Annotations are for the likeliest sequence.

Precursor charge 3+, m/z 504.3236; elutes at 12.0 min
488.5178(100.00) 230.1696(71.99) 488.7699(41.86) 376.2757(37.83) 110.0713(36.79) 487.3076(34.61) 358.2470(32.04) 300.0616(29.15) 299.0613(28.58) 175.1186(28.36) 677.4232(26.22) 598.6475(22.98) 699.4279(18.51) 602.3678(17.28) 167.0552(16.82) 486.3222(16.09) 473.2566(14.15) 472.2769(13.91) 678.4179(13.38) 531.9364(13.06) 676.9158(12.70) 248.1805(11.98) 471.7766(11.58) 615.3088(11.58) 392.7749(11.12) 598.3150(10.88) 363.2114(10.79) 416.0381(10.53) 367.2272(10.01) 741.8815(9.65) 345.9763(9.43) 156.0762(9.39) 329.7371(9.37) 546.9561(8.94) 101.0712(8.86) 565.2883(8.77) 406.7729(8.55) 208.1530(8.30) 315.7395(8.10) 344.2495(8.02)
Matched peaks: 376.2757: y1 +K[+229.1629]; 602.3678: y3 +PE; 699.4279: y4 +P; 329.7371: b2++ +[+229.1629]-K[+229.1629]A; 358.2470: b3++ +G; 406.7729: b4++ +P; 487.3076: y2-H2O; 230.1696: cleaved tag
Candidate: [+229.1629]-K[+229.1629]AGPPPEK[+229.1629]
Confidence in the match: 0.99
PTMs: a TMT 6/10/11-plex tag on the N-terminus, a TMT 6/10/11-plex tag on K1 and a TMT 6/10/11-plex tag on K8
Elemental formula: C61[13C]12H122N13[15N]3O17
Error: +0.1 ppm
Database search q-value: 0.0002
From protein: Heteroous nuclear ribonucleoprotein U like 1 (HNRNPUL1, A0A8V0Y631)

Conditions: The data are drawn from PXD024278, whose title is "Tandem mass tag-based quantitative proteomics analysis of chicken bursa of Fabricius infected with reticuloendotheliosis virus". organism=Gallus gallus. The sample: strain: specific-pathogen-free chicken; material: bursa of Fabricius; fraction: 5. Peptides were produced with trypsin as the protease. Instrument: Q Exactive Plus (fragmentation by HCD).